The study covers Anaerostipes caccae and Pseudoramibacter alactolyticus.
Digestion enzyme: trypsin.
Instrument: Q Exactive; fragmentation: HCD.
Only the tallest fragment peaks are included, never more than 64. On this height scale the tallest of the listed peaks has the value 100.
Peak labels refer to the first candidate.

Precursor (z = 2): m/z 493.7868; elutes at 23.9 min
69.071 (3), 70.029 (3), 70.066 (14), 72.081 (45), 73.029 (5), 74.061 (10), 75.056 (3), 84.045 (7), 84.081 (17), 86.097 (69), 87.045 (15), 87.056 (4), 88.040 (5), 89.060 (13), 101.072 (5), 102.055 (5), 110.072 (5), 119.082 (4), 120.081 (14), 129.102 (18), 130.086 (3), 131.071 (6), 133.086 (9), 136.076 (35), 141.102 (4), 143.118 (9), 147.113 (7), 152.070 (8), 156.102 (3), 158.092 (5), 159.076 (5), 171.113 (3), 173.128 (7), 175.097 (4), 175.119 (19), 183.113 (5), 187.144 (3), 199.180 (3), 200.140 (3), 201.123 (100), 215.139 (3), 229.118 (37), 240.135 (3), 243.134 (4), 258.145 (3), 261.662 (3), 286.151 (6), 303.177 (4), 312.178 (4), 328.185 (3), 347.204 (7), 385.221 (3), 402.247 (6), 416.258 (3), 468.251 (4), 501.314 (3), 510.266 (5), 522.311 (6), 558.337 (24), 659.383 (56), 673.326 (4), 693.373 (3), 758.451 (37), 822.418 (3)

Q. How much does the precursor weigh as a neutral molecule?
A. The expression (m/z − 1.00728) × 2 evaluates to 985.559 Da.

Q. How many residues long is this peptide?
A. The peptide is 9 residues long.

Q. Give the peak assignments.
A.
m/z 72.081: imm. V
m/z 74.061: imm. T
m/z 84.045: imm. Q-NH3
m/z 86.097: imm. L/I
m/z 88.040: a1
m/z 101.072: imm. Q
m/z 158.092: y1-NH3
m/z 159.076: TG internal
m/z 175.119: y1
m/z 201.123: a2
m/z 229.118: b2
m/z 240.135: VTG-H2O internal
m/z 258.145: VTG internal
m/z 286.151: y2-NH3
m/z 303.177: y2
m/z 328.185: b3
m/z 385.221: y3-NH3
m/z 402.247: y3
m/z 501.314: y4
m/z 558.337: y5
m/z 659.383: y6
m/z 758.451: y7

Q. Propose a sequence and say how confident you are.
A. DIVTGVVQR
Certainty: very high
Next best: none

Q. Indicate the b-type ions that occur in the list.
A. b2 and b3.